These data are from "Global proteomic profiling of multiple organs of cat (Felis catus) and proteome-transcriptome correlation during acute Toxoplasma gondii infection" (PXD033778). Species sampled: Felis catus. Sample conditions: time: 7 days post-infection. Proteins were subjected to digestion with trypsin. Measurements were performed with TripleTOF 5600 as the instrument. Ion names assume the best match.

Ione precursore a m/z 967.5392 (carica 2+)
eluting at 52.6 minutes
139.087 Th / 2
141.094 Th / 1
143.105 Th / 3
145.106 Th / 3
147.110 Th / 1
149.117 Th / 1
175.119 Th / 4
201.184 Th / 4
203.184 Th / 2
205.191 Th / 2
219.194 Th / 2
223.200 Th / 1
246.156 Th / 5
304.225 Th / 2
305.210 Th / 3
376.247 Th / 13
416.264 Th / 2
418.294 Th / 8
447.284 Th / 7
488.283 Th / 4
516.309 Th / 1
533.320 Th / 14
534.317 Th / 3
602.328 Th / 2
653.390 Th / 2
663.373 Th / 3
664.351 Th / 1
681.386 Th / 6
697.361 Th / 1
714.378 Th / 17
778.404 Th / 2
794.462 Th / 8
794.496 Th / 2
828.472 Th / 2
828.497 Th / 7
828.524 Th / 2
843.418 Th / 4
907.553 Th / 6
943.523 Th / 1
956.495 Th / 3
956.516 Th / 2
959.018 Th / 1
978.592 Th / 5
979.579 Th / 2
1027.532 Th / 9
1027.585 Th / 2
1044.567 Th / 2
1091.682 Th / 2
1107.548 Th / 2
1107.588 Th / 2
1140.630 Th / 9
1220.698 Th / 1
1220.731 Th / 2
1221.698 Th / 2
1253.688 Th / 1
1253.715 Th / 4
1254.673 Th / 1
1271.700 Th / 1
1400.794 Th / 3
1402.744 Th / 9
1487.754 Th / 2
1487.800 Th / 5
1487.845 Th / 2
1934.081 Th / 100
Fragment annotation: 175.119 -> y1+; 246.156 -> y2+; 305.210 -> intact tag; 376.247 -> b1+; 447.284 -> b2+; 488.283 -> y4+; 516.309 -> b3-H2O+; 534.317 -> b3+; 653.390 -> a4+; 663.373 -> b4-H2O+; 681.386 -> b4+; 697.361 -> y6-NH3+; 714.378 -> y6+; 794.462 -> b5+; 843.418 -> y7+; 907.553 -> b6+; 956.495 -> y8+; 959.018 -> precursor-NH3++; 978.592 -> b7+; 1027.532 -> y9+; 1091.682 -> b8+; 1140.630 -> y10+; 1220.731 -> b9+; 1253.715 -> y11+; 1400.794 -> y12+; 1487.800 -> y13+; 1934.081 -> precursor+
Candidates:
#1 [+304.2054]-AASFLLALEPELEAR (prob. 0.99)
PTMs: an iTRAQ 8-plex tag on the N-terminus; Elemental formula: C81[13C]7H144N21[15N]O26; Monoisotopic mass: 1933.0827 Da; Cleavages seen: 12 of 14; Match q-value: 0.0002; Protein: Dolichyl-diphosphooligosaccharide--protein glycosyltransferase subunit 1 (RPN1, A0ABI7X044); Protein positions: 66-80; Taxon: Felis catus; Observed mass: 1933.064 Da